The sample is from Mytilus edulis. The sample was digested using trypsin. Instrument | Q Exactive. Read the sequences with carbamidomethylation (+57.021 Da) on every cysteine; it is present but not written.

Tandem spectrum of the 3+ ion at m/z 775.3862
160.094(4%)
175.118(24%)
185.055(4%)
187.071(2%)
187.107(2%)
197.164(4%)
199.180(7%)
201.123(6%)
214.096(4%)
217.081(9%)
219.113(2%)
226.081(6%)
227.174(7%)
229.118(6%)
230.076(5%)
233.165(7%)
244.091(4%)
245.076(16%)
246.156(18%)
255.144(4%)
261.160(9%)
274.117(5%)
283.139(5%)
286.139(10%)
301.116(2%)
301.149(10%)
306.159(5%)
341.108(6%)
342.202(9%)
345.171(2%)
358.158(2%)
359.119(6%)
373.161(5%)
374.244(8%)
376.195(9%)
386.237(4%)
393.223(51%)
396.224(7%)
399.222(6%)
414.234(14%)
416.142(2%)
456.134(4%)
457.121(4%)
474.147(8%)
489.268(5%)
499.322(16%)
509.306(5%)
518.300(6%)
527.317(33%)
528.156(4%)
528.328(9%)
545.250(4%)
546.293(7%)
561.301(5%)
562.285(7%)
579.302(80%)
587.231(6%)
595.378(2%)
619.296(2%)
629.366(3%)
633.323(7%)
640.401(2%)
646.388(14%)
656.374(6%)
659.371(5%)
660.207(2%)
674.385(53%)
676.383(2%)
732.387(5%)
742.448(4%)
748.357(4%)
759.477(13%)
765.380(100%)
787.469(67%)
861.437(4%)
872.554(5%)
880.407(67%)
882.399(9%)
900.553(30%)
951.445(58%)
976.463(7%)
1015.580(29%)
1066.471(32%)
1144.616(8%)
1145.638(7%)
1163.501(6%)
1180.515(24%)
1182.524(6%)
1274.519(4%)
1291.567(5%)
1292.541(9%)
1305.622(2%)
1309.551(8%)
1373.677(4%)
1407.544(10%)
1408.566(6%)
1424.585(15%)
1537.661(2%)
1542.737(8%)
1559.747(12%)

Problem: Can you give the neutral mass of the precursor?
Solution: The value is 2323.137 Da, the product of (m/z − 1.00728) and 3.

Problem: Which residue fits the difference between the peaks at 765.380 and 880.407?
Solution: Taking the difference yields 115.027, in agreement with aspartate (D), residue mass 115.027.

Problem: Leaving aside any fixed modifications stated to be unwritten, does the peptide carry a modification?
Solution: No modifications to list.

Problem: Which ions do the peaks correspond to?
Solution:
| m/z | ion |
|---|---|
| 175.118 | y1 |
| 187.071 | DA internal |
| 199.180 | LL-CO internal |
| 201.123 | DL-CO internal |
| 217.081 | DE-CO internal |
| 219.113 | FA internal |
| 226.081 | EN-H2O internal |
| 227.174 | LL internal |
| 229.118 | DL internal |
| 230.076 | ND internal |
| 233.165 | LF-CO internal |
| 244.091 | EN internal |
| 245.076 | DE internal |
| 246.156 | y2 |
| 261.160 | LF internal |
| 283.139 | b3-H2O |
| 286.139 | GDL internal |
| 301.149 | b3 |
| 341.108 | DEN-H2O internal |
| 342.202 | DLL internal |
| 358.158 | LDE internal |
| 359.119 | DEN internal |
| 374.244 | LLF internal |
| 376.195 | y3-NH3 |
| 386.237 | a4 |
| 393.223 | y3 |
| 396.224 | b4-H2O |
| 399.222 | GDLL internal |
| 414.234 | b4 |
| 416.142 | NDAD internal |
| 474.147 | DEND internal |
| 489.268 | DLLF internal |
| 499.322 | a5 |
| 509.306 | b5-H2O |
| 527.317 | b5 |
| 579.302 | y4 |
| 646.388 | a6 |
| 656.374 | b6-H2O |
| 674.385 | b6 |
| 748.357 | y5-NH3 |
| 759.477 | a7 |
| 765.380 | y5 |
| 787.469 | b7 |
| 872.554 | a8 |
| 880.407 | y6 |
| 900.553 | b8 |
| 951.445 | y7 |
| 1015.580 | b9 |
| 1066.471 | y8 |
| 1144.616 | b10 |
| 1180.515 | y9 |
| 1309.551 | y10 |
| 1407.544 | y11-NH3 |
| 1424.585 | y11 |
| 1537.661 | y12 |
| 1542.737 | b14-NH3 |
| 1559.747 | b14 |

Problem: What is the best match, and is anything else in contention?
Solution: KGDLLFLLDENDADWWFAR (0.99)

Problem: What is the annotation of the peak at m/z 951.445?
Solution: Peak m/z 951.445 -> y7: the last 7 residues (ADWWFAR), charge 1+.

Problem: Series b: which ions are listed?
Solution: b3, b4, b5, b6, b7, b8, b9, b10 and b14.

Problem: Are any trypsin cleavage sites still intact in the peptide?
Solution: 1 left uncut: after K1.

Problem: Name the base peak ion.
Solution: It is y5 at m/z 765.380: the last 5 residues (WWFAR), charge 1+.